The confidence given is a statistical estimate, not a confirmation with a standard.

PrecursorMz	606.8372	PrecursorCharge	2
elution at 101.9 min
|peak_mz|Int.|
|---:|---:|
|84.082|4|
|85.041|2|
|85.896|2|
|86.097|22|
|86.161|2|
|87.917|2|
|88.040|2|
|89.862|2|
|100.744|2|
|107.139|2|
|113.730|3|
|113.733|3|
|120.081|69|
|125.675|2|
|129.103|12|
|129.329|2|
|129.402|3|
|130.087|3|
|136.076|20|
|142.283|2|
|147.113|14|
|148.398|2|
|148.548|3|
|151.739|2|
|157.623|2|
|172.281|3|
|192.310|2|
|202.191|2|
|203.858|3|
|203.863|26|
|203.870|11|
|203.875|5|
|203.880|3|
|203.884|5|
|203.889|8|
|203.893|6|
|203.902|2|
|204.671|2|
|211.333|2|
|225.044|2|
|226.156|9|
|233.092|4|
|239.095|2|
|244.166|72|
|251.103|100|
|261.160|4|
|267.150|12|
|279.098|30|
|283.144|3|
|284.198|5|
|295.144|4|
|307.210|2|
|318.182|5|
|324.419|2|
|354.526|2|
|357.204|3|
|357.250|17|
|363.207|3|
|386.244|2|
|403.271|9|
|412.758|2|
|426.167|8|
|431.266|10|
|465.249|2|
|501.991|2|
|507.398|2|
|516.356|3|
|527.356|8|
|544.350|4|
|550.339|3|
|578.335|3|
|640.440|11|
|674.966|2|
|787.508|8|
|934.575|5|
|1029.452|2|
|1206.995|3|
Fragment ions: 147.113 -> y1, 244.166 -> y2, 357.250 -> y3, 527.356 -> y5, 640.440 -> y6, 787.508 -> y7, 934.575 -> y8, 279.098 -> b2, 426.167 -> b3, 129.103 -> y1-H2O, 130.087 -> y1-NH3, 226.156 -> y2-H2O, 88.040 -> a1, 251.103 -> a2, 261.160 -> int. FL, 267.150 -> int. FF-CO, 284.198 -> int. LGI, 295.144 -> int. FF, 318.182 -> int. FLG, 431.266 -> int. FLGI, 465.249 -> int. FFLG, 84.082 -> K-NH3 immonium, 86.097 -> L/I immonium, 120.081 -> F immonium, 136.076 -> Y immonium
Shortlist:
#1 DYFFLGIIPK	99%
Formula: C62H89N11O14 | Theoretical neutral mass: 1211.6590 Da | Error: +0.7 ppm | Explained intensity: 72% | Backbone bonds with an ion: 7 of 9 | Neutral mass: 1211.660 Da

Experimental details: Enzyme used for proteolysis: trypsin. The instrument used was Q Exactive.